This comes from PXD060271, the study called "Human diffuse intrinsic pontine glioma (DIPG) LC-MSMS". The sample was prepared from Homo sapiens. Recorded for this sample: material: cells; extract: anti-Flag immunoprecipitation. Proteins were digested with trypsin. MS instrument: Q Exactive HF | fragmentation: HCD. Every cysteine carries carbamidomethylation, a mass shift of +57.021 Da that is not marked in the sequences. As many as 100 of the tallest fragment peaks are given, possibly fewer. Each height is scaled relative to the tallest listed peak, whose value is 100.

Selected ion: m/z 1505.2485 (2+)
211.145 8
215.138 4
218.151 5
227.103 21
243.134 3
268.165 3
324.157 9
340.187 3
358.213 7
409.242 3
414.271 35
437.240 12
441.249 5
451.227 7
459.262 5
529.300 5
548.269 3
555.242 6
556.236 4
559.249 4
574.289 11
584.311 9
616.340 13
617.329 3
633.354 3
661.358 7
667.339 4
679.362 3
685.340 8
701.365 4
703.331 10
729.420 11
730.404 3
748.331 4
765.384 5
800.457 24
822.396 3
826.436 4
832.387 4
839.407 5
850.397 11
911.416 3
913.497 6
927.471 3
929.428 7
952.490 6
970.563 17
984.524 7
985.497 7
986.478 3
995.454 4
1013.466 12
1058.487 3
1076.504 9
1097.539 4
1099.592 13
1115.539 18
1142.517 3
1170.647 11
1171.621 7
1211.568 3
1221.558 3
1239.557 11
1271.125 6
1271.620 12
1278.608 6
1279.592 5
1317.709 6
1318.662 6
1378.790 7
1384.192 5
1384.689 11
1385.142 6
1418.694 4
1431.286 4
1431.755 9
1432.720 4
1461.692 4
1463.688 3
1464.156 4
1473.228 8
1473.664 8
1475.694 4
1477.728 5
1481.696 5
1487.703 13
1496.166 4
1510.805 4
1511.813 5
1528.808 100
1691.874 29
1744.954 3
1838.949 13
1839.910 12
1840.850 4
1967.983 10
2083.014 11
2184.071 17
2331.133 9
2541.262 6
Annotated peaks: {"y15": 1528.81, "y4": 414.27, "y16": 1691.87, "y8": 800.46, "int PE": 227.10, "y10": 970.56, "y20": 2184.07, "y11": 1099.59, "y17": 1838.95, "y6": 616.34, "int LPEP": 437.24, "y23(2+) iso1": 1271.62, "y12": 1170.65, "y25(2+) iso1": 1384.69, "int PLFTD": 574.29, "y7": 729.42, "y19": 2083.01, "int PLFTDE": 703.33, "y18": 1967.98, "y21": 2331.13, "y14": 1431.76, "int PEP": 324.16, "int PEPLF": 584.31, "int LP": 211.15, "b6-H2O": 661.36, "b4-H2O": 451.23, "int PLF": 358.21, "y23": 2541.26, "y13": 1317.71, "y23(2+)": 1271.13, "b12": 1481.70, "y5": 529.30, "y25(2+)": 1384.19, "y2": 218.15, "y15-H2O iso1": 1511.81, "int PLFT": 459.26, "b7": 826.44, "y15-H2O": 1510.81, "a2": 215.14, "int PVA": 268.17, "b5-H2O": 548.27, "b2": 243.13, "b3": 340.19, "b8": 927.47, "b12-H2O": 1463.69, "b6": 679.36}
Shortlist:
#1 ELPEPLFTDEFYPNFAEGIALSDPVAK 99%
PTMs: none
Bonds covered: 21 of 26
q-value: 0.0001
Protein match: Breakpoint cluster region protein (BCR, P11274)
Species: Homo sapiens
Observed mass: 3008.482 Da